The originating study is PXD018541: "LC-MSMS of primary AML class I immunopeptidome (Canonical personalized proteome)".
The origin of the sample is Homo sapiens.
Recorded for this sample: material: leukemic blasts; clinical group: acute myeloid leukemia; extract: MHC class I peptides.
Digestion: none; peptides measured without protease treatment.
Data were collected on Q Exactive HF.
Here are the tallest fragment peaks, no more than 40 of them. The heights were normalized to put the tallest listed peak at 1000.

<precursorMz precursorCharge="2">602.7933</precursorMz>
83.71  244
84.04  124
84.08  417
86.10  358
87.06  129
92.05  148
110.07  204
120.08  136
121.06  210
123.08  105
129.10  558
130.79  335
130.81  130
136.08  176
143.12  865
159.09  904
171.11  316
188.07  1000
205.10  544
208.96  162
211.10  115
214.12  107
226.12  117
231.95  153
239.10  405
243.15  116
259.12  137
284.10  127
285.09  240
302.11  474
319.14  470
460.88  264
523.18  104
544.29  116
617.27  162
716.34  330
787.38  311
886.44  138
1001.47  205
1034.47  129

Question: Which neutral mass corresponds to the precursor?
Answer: 1203.572 Da, found by subtracting 1.00728 from the m/z and multiplying the difference by 2.

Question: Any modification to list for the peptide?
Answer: Modifications to report: none.

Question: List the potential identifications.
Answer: AVNKMDQVNW
Conf.: 99%
Close rivals: n/a

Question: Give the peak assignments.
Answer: 84.04 immonium Q-NH3; 84.08 immonium K-NH3; 87.06 immonium N; 143.12 a(2); 159.09 immonium W; 171.11 b(2); 205.10 y(1); 302.11 y(2)-NH3; 319.14 y(2); 544.29 b(5); 787.38 b(7); 886.44 b(8); 1034.47 y(8)

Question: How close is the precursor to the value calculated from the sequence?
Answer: The deviation from the calculated m/z of 602.7926 is +1.2 ppm.

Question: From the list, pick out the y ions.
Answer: y1, y2 and y8.

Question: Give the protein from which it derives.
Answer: HBS1-like protein (HBS1L, Q9Y450), residues 404 to 413.